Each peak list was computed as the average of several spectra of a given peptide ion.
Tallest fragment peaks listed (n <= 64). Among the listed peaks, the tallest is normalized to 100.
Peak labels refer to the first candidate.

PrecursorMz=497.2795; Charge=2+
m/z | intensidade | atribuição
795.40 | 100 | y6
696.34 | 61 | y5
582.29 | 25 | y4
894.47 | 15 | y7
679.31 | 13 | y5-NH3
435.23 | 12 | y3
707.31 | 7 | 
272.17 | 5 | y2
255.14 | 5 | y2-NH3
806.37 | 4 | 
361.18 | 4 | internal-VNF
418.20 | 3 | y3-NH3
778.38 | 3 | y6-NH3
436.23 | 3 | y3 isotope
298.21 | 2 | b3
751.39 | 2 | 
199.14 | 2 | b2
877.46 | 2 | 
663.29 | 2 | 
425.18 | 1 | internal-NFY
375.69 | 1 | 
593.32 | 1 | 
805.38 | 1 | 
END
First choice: VVVNFYPR (firm, 99%)
Modified residues: none
Chemical formula: C48H72N12O11
Calculated monoisotopic mass: 992.5444 Da
Explained intensity: 93%
Order not shown by the fragments: P7-R8

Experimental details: Sample organism: Zea mays. Fragmentation by CID.